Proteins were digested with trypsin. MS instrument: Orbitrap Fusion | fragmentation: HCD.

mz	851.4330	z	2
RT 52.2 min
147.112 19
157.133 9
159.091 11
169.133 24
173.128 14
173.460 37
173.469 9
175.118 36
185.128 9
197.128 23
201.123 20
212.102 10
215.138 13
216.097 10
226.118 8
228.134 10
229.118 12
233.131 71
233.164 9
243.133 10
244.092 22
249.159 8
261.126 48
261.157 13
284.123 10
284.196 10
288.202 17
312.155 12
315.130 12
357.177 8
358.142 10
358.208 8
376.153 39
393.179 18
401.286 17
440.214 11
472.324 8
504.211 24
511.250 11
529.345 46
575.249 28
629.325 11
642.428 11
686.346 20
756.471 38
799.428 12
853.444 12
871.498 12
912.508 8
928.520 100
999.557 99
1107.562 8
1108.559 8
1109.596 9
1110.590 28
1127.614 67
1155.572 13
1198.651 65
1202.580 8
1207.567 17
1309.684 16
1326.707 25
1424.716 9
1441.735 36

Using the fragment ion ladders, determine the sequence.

Precursor (2+) at m/z 851.4330: neutral mass 1700.851 Da.

The y ions, taken from the C-terminus, build up from water plus a proton (19.018):
y1 175.118: +156.100 = R
y2 288.202: +113.084 = L/I
y3 401.286: +113.084 = L/I
y4 472.324: +71.038 = A
y5 529.345: +57.021 = G
y6 642.428: +113.083 = L/I
y7 756.471: +114.043 = N
y8 871.498: +115.027 = D
y9 928.520: +57.022 = G
y10 999.557: +71.037 = A
Final y -> MH+: 702.30 = an unresolved gap

These singly charged ions give only part of the sequence: {702.30}AGDNLGALLR. L stands for leucine or isoleucine, which have the same mass.

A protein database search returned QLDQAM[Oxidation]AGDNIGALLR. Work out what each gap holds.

- QLDQAM[Oxidation]: calculated 702.301, observed 702.30
Its calculated mass is 1700.852 Da, and the precursor gives 1700.851.

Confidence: 0.99
Explained peaks:
928.520: y9
999.557: y10
529.345: y5
756.471: y7
175.118: y1
244.092: int(AGD)
288.202: y2
401.286: y3
315.130: int(DQA)
871.498: y8
642.428: y6
472.324: y4
357.177: b3